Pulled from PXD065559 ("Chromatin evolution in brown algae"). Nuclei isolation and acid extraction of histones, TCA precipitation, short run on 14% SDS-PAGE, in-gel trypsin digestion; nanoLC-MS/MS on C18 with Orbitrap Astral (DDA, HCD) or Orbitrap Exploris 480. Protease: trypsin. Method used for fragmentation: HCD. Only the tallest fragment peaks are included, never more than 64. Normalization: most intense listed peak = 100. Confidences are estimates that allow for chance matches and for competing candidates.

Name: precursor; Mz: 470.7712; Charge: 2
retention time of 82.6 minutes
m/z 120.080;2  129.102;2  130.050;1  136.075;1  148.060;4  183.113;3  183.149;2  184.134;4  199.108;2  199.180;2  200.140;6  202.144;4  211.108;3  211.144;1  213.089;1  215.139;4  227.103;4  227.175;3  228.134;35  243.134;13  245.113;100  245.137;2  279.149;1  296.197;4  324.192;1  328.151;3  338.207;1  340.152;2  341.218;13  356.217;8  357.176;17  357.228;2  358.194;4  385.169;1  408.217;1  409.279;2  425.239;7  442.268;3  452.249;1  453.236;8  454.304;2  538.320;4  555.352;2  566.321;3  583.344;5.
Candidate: INIEILPE
Match confidence: 0.45
Could also be: INLEILPE, 0.45
Leucine and isoleucine cannot be told apart here.
Neutral mass: 939.528 Da
Peak labels (first sequence):
m/z 120.080;2[?]  129.102;2[?]  130.050;1[y1-H2O]  136.075;1[?]  148.060;4[y1]  183.113;3[?]  183.149;2[internal LP-CO]  184.134;4[?]  199.108;2[?]  199.180;2[internal IL-CO]  200.140;6[a2]  202.144;4[?]  211.108;3[b2-NH3]  211.144;1[internal LP]  213.089;1[?]  215.139;4[internal IE-CO]  227.103;4[y2-H2O]  227.175;3[internal IL]  228.134;35[b2]  243.134;13[internal IE]  245.113;100[y2]  245.137;2[?]  279.149;1[?]  296.197;4[?]  324.192;1[b3-NH3]  328.151;3[?]  338.207;1[internal IEI-H2O]  340.152;2[?]  341.218;13[b3]  356.217;8[internal IEI]  357.176;17[internal NIE]  357.228;2[?]  358.194;4[y3]  385.169;1[?]  408.217;1[?]  409.279;2[?]  425.239;7[?]  442.268;3[?]  452.249;1[b4-H2O]  453.236;8[b4-NH3]  454.304;2[?]  538.320;4[?]  555.352;2[a5]  566.321;3[b5-NH3]  583.344;5[b5].